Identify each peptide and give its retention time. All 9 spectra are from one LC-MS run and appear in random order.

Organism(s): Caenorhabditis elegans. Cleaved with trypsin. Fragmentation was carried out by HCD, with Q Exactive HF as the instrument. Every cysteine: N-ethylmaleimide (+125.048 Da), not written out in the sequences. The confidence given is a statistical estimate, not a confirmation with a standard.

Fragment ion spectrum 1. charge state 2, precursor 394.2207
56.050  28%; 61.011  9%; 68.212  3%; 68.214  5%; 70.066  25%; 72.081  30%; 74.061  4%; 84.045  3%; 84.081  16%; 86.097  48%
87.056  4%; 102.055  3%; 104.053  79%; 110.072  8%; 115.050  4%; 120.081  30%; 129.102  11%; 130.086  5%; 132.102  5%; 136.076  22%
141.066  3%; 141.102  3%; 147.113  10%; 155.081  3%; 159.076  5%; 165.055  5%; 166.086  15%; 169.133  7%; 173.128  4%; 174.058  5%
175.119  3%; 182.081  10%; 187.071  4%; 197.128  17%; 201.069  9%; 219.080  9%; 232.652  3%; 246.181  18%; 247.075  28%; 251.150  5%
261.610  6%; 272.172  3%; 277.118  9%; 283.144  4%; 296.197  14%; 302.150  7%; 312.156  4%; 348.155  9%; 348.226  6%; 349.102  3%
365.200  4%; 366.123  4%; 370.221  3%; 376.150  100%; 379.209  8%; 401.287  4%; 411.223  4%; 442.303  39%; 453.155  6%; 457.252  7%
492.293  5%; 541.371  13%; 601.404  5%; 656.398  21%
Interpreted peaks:
147.113  y1+
246.181  y2+
442.303  y4+
541.371  y5+
656.398  y6+
247.075  b2+
129.102  y1-H2O+
130.086  y1-NH3+
219.080  a2+
296.197  internal VPV
312.156  internal DVP
411.223  internal DVPV
70.066  imm(P)
72.081  imm(V)
84.081  imm(K-NH3)
104.053  imm(M)
Rank 1: MDVPVVK
Chance of being right: 90%
Eluted at 45.2 min

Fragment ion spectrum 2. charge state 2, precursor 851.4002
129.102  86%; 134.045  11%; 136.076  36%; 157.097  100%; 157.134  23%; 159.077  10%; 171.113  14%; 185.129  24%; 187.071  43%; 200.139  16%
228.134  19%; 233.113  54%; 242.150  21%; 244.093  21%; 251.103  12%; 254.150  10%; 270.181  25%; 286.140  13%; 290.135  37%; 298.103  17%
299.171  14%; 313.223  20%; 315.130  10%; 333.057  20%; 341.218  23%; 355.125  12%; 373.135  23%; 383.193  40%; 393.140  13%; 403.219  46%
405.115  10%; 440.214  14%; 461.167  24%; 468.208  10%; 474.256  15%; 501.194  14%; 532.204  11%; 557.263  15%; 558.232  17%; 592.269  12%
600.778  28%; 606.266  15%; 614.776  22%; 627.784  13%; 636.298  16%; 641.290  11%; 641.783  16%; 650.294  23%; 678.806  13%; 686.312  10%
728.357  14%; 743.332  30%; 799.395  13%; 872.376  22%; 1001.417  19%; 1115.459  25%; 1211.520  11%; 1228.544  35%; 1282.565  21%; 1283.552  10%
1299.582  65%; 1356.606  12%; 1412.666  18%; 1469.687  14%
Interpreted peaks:
134.045  y1+
233.113  y2+
290.135  y3+
403.219  y4+
474.256  y5+
187.071  b2+
244.093  b3+
373.135  b4+
501.194  b5+
743.332  b6+
872.376  b7+
1001.417  b8+
1115.459  b9+
558.232  b9++
1228.544  b10+
614.776  b10++
1299.582  b11+
650.294  b11++
1412.666  b12+
1469.687  b13+
355.125  b4-H2O+
1211.520  b10-NH3+
606.266  b10-NH3++
1282.565  b11-NH3+
641.290  b11-H2O++
641.783  b11-NH3++
159.077  a2+
129.102  internal GV-CO
157.097  internal GV
157.134  internal IA-CO
171.113  internal IG
185.129  internal IA
200.139  internal NI-CO
228.134  internal NI
242.150  internal AIG
270.181  internal IGV
299.171  internal NIA
315.130  internal GEQ
341.218  internal AIGV
Rank 1: GEGEQK(+114.04)EENIAIGVD
Chance of being right: 99%
Eluted at 45.9 min

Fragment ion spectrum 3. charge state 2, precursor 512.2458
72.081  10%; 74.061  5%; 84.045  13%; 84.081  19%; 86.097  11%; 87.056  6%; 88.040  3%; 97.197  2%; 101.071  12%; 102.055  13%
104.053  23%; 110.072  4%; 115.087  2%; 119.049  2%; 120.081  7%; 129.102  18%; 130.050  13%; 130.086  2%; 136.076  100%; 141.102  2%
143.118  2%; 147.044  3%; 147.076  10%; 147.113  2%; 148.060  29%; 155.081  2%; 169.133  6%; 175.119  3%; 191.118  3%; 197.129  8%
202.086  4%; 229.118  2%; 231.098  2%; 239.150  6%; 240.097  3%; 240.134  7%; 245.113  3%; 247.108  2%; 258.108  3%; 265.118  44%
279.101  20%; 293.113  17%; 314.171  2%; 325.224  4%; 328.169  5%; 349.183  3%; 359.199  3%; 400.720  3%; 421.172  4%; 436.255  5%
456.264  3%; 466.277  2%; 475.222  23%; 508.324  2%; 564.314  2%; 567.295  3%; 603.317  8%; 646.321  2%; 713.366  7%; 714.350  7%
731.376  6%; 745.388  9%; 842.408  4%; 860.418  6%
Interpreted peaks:
148.060  y1+
279.101  y2+
475.222  y4+
603.317  y5+
731.376  y6+
860.418  y7+
293.113  b2+
421.172  b3+
646.321  b5+
745.388  b6+
130.050  y1-H2O+
713.366  y6-H2O+
714.350  y6-NH3+
842.408  y7-H2O+
265.118  a2+
169.133  internal PV-CO
197.129  internal PV
240.097  internal EQ-H2O
258.108  internal EQ
325.224  internal KPV
328.169  internal PVM
456.264  internal KPVM
72.081  imm(V)
84.045  imm(E-H2O)
84.081  imm(K-NH3)
101.071  imm(Q)
102.055  imm(E)
104.053  imm(M)
136.076  imm(Y)
Rank 1: YEQKPVME
Chance of being right: 99%
Eluted at 29.1 min

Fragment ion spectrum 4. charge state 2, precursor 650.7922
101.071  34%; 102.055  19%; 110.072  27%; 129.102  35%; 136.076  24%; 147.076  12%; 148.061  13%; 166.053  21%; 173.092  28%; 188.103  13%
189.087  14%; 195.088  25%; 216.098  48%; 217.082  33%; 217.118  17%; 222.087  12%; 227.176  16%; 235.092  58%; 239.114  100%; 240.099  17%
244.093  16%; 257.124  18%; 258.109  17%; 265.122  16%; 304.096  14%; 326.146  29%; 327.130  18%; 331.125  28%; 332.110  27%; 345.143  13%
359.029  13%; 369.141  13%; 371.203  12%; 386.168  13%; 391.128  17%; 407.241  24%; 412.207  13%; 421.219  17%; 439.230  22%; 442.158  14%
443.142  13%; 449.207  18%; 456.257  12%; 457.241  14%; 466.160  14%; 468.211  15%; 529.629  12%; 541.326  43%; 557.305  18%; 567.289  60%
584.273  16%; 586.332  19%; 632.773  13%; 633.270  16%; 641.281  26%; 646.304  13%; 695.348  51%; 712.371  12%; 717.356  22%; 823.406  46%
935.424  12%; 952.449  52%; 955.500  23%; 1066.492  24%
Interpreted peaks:
235.092  y2+
239.114  b2+
326.146  b3+
439.230  b4+
567.289  b5+
695.348  b6+
823.406  b7+
412.207  b7++
952.449  b8+
1066.492  b9+
584.273  b10++
217.082  y2-H2O+
331.125  y3-H2O+
332.110  y3-NH3+
421.219  b4-H2O+
935.424  b8-NH3+
468.211  b8-NH3++
188.103  internal NT-CO
216.098  internal NT
240.099  internal QE-H2O
244.093  internal EN
257.124  internal QQ
258.109  internal QE
327.130  internal ENT-H2O
345.143  internal ENT
386.168  internal QQE
457.241  internal SLQQ
101.071  imm(Q)
102.055  imm(E)
110.072  imm(H)
Rank 1: THSLQQQENTD
Chance of being right: 99%
Eluted at 13.1 min

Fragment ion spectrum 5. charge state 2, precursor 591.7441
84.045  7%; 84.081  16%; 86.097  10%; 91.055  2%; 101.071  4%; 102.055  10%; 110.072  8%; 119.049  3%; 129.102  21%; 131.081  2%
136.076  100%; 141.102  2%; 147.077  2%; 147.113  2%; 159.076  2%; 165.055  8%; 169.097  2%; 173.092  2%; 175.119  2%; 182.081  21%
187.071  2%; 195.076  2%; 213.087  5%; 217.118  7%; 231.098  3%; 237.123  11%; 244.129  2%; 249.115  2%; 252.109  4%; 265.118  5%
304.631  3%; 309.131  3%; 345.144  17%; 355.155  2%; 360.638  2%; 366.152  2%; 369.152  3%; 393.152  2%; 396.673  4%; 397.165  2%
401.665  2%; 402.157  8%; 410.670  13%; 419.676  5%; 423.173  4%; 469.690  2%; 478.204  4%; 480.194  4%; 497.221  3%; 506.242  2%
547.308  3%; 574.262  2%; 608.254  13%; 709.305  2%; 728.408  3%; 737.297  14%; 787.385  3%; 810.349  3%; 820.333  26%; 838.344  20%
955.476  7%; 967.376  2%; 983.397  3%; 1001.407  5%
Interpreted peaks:
182.081  y1+
345.144  y2+
252.109  b3+
309.131  b4+
366.152  b5+
423.173  b6+
480.194  b7+
608.254  b8+
304.631  b8++
737.297  b9+
369.152  b9++
838.344  b10+
419.676  b10++
1001.407  b11+
360.638  b9-NH3++
820.333  b10-H2O+
410.670  b10-H2O++
983.397  b11-H2O+
709.305  a9+
810.349  a10+
213.087  internal ET-H2O
231.098  internal ET
237.123  internal TY-CO
265.118  internal TY
84.045  imm(E-H2O)
101.071  imm(Q)
102.055  imm(E)
110.072  imm(H)
136.076  imm(Y)
Rank 1: GGHGGGGQETYY
Chance of being right: 99%
Eluted at 26.3 min

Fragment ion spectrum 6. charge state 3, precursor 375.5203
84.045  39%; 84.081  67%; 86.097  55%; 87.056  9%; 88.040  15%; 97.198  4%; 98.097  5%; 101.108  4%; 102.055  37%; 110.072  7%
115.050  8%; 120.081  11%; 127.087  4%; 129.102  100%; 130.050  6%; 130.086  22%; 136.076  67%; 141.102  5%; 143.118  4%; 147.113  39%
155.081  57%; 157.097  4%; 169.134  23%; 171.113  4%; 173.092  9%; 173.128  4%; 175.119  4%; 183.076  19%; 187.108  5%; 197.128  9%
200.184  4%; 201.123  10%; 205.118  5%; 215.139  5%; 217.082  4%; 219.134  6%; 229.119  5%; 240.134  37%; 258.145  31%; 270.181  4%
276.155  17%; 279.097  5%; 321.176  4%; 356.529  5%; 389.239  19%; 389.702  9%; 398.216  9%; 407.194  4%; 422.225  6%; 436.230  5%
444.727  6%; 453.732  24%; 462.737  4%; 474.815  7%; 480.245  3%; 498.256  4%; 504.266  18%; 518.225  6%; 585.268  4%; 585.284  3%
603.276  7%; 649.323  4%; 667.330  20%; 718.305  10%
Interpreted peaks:
147.113  y1+
276.155  y2+
389.239  y3+
504.266  y4+
667.330  y5+
398.216  y6++
462.737  y7++
498.256  y8++
129.102  y1-H2O+
130.086  y1-NH3+
258.145  y2-H2O+
649.323  y5-H2O+
389.702  y6-NH3++
453.732  y7-H2O++
183.076  b2-H2O+
603.276  b5-H2O+
718.305  b6-H2O+
102.055  a1+
173.092  a2+
201.123  internal DL-CO
229.119  internal DL
279.097  internal YD
407.194  internal KYD
84.045  imm(E-H2O)
84.081  imm(K-NH3)
86.097  imm(L/I)
88.040  imm(D)
101.108  imm(K)
136.076  imm(Y)
Rank 1: EAEKYDLEK
Chance of being right: 99%
Eluted at 25.8 min

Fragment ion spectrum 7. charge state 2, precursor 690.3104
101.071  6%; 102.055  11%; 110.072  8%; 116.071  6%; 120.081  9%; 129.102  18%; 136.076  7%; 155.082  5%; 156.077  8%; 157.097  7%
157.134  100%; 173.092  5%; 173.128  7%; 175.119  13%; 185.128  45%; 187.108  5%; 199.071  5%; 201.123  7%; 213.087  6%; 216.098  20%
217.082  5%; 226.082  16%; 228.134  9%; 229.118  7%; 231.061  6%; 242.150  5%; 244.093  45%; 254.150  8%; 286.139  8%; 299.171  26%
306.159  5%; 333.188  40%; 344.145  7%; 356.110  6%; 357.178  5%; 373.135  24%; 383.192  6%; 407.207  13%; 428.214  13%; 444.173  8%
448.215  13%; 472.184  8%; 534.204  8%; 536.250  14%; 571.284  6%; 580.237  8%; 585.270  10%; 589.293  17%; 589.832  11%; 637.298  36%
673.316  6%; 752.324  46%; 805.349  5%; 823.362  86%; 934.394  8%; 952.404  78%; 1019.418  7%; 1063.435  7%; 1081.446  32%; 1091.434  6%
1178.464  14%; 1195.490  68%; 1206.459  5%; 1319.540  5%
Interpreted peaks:
175.119  y1+
306.159  y2+
407.207  y3+
536.250  y4+
637.298  y5+
752.324  y6+
823.362  y7+
952.404  y8+
1081.446  y9+
1195.490  y10+
185.128  b2+
299.171  b3+
428.214  b4+
805.349  y7-H2O+
934.394  y8-H2O+
1063.435  y9-H2O+
1178.464  y10-NH3+
157.134  a2+
199.071  internal DT-H2O
216.098  internal NE-CO
217.082  internal DT
226.082  internal NE-H2O
228.134  internal IN
244.093  internal NE
357.178  internal INE
373.135  internal NEE
444.173  internal NEEA
102.055  imm(E)
Rank 1: AINEEADTETMR
Chance of being right: 99%
Eluted at 31.9 min

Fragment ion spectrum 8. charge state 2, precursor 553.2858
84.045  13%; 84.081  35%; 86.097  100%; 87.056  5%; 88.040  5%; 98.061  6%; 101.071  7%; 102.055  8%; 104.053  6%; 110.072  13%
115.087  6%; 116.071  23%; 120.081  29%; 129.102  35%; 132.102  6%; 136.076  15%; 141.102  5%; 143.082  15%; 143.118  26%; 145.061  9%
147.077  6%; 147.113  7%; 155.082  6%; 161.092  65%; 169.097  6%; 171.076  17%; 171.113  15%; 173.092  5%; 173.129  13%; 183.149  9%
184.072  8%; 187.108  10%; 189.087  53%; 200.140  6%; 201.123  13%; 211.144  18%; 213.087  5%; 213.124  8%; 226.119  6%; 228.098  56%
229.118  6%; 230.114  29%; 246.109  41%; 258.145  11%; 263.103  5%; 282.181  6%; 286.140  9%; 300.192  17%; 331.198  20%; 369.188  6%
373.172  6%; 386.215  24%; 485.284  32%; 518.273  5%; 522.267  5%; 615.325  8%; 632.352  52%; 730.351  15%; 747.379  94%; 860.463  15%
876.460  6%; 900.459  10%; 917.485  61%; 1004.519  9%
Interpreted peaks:
230.114  y2+
386.215  y3+
485.284  y4+
632.352  y5+
747.379  y6+
860.463  y7+
917.485  y8+
1004.519  y9+
189.087  b2+
246.109  b3+
876.460  b8+
213.087  y2-NH3+
369.188  y3-NH3+
615.325  y5-NH3+
730.351  y6-NH3+
900.459  y8-NH3+
171.076  b2-H2O+
228.098  b3-H2O+
161.092  a2+
143.118  internal GL-CO
145.061  internal SG
171.113  internal GL
201.123  internal LD-CO
229.118  internal LD
258.145  internal SGL
263.103  internal DF
286.140  internal GLD
373.172  internal SGLD
518.273  internal DFVR
86.097  imm(L/I)
87.056  imm(N)
88.040  imm(D)
120.081  imm(F)
Rank 1: TSGLDFVRPN
Chance of being right: 99%
Eluted at 52.4 min

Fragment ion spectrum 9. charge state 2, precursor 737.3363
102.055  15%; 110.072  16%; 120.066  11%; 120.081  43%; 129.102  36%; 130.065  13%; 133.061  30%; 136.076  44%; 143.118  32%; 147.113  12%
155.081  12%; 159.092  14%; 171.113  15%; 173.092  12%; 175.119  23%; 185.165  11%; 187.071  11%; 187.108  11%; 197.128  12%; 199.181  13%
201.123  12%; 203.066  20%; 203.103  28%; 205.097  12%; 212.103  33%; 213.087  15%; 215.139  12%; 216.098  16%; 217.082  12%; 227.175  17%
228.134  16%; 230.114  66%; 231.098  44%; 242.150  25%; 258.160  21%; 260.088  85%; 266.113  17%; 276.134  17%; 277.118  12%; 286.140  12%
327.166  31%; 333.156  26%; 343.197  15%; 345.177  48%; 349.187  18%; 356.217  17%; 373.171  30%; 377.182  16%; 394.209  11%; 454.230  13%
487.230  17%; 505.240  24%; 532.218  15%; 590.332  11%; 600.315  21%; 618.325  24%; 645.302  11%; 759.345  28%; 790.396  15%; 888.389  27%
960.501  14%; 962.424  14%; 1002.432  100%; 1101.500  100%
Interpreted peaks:
175.119  y1+
532.218  y3+
645.302  y4+
759.345  y5+
888.389  y6+
1002.432  y7+
1101.500  y8+
203.066  b2+
260.088  b3+
373.171  b4+
454.230  b5-H2O+
345.177  a4+
286.140  internal DGI
102.055  imm(E)
Rank 1: SDGIVNENLCER
Chance of being right: 99%
Eluted at 53.8 min